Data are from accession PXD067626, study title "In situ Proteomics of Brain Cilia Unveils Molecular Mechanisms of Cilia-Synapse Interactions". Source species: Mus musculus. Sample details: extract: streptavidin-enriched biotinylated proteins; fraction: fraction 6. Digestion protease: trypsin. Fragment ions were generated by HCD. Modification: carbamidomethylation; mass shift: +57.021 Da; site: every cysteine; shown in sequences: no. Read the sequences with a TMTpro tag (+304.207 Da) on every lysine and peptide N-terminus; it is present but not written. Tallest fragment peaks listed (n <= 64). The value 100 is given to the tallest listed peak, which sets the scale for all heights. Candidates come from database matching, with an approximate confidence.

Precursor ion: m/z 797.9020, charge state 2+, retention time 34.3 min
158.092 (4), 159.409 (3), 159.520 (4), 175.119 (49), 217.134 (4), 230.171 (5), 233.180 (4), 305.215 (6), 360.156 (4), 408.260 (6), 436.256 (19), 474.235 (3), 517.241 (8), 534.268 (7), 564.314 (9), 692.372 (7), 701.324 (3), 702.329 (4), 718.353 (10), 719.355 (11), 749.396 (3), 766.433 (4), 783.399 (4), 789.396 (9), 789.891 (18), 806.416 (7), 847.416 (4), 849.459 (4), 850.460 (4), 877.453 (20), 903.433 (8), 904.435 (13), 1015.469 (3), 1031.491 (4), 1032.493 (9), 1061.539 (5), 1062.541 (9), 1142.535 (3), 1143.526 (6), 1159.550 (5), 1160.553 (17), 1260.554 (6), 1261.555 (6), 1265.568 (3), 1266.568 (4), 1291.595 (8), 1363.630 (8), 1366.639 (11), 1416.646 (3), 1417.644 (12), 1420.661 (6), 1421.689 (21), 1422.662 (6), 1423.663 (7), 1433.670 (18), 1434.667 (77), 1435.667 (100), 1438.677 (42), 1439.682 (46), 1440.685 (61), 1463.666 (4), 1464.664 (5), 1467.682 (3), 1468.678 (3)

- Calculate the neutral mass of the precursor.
  Subtract 1.00728 from the m/z and multiply the result by 2: 1593.789 Da.

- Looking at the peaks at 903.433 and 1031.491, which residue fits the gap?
  Delta = 128.058; match: glutamine (Q) (residue mass 128.059).

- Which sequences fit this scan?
  1) MQQGGAPSPFDR, probability 99%

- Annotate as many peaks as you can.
  158.092: y1-NH3
175.119: y1
305.215: cleaved tag
360.156: internal PFD
408.260: a1
436.256: b1
517.241: y4-NH3
534.268: y4
564.314: b2
692.372: b3
701.324: y6-NH3
718.353: y6
749.396: b4
789.396: y7
806.416: b5
849.459: a6
850.460: a6 isotope
877.453: b6
903.433: y9
1031.491: y10
1061.539: b8
1159.550: y11

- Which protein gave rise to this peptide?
  ATP-dependent 6-phosphofructokinase, platelet type (Pfkp, Q9WUA3), residues 671 to 682.

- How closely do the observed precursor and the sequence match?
  The calculated m/z equals 797.9020; accordingly, the error equals 0.0 ppm.